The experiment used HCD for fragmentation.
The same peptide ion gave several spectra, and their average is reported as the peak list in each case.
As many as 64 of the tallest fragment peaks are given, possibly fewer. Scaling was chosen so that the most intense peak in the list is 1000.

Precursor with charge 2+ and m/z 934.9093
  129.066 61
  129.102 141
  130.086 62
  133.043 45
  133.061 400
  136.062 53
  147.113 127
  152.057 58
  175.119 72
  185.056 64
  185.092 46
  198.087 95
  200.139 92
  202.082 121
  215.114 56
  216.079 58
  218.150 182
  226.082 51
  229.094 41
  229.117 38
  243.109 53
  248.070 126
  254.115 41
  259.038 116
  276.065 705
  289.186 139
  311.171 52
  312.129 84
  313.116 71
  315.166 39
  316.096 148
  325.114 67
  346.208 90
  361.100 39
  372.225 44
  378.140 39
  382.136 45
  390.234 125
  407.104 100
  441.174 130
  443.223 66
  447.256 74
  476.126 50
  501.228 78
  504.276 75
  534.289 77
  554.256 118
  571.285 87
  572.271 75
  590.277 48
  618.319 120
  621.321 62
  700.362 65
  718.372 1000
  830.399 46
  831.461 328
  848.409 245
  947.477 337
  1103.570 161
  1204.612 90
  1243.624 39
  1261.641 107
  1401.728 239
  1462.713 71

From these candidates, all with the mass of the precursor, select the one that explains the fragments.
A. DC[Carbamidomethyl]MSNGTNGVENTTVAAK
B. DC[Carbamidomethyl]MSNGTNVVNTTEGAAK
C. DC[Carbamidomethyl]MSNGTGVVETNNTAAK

C = DC[Carbamidomethyl]MSNGTGVVETNNTAAK.

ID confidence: 0.99
Assigned peaks:
129.102: y1-H2O
130.086: y1-NH3
133.043: immonium C(cam)
147.113: y1
200.139: y2-H2O
218.150: y2
248.070: a2
276.065: b2
289.186: y3
315.166: internal GTGV
372.225: y4-H2O
390.234: y4
407.104: b3
476.126: b4-H2O
504.276: y5
618.319: y6
830.399: y8-H2O
848.409: y8
947.477: y9
1103.570: y11
1204.612: y12
1243.624: y13-H2O
1261.641: y13
1462.713: y15